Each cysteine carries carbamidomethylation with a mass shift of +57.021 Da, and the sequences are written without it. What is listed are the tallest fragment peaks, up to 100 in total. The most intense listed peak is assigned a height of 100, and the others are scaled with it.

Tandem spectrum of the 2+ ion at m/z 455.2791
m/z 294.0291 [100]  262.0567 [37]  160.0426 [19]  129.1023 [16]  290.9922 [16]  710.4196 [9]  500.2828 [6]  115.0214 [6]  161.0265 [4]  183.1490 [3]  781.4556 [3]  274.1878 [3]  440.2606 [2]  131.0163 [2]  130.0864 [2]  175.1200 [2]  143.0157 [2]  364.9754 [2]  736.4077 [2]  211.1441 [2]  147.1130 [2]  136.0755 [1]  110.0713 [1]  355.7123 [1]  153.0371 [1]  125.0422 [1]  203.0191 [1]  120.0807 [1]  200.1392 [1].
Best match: KAPLPEVR (fairly high)
PTMs: none
Monoisotopic mass: 908.5444 Da
Precursor mass error: -0.8 ppm
Explained intensity: 10%
Backbone bonds with an ion: 5 of 7
Stretches of unproven order: P3-L4, P5-E6
Annotation: 175.1200 = y1 | 200.1392 = b2 | 274.1878 = y2 | 355.7123 = y6^2 | 500.2828 = y4 | 710.4196 = y6 | 781.4556 = y7

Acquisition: Proteins were proteolysed with trypsin. Which instrument? Orbitrap Fusion. Fragment peaks have been charge-reduced to 1+ wherever their charge could be determined.